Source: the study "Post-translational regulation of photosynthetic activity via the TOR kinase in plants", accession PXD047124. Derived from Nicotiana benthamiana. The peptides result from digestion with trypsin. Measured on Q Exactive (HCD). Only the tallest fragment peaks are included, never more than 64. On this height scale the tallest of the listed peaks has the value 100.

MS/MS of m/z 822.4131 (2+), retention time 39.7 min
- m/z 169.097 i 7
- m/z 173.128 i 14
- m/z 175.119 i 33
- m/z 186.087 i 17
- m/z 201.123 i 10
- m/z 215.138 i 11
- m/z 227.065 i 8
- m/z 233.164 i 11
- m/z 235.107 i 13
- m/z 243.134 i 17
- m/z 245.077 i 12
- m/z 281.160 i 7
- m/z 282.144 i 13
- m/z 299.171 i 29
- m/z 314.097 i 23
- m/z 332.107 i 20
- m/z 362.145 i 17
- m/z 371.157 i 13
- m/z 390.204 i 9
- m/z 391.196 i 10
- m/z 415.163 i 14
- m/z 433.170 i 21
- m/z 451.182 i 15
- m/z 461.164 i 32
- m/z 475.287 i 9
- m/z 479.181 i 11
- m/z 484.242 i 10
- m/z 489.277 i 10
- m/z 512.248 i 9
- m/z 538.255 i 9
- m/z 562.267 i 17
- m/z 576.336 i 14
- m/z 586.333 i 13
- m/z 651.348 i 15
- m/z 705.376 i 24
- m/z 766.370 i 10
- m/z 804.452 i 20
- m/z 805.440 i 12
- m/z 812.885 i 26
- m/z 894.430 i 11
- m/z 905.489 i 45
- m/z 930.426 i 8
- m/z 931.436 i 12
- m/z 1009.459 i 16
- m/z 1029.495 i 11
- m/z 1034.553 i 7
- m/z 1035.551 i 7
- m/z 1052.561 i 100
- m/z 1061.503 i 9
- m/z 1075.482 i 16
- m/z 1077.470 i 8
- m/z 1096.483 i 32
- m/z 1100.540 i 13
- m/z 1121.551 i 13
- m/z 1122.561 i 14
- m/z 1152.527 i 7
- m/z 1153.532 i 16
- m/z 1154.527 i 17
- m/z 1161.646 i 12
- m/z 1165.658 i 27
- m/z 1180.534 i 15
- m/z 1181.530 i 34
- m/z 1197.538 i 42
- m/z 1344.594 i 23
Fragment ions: y5 (475.287), y6 +T (576.336), y7 +E (705.376), y8 +V (804.452), y9 +T (905.489), y10 +F (1052.561), y11 +I (1165.658), b2 +ED (245.077), b3 +S (332.107), b4 +F (479.181), y10-H2O (1034.553), y10-NH3 (1035.551), b2-H2O (227.065), b3-H2O (314.097), b4-H2O (461.164), a4 (451.182)
Rank 1: EDSFIFTVETTGAVK (prob. 99%)
Modified residues: none
Precursor error: +1.6 ppm
Explained intensity: 34%
Backbone bonds with an ion: 9 of 14
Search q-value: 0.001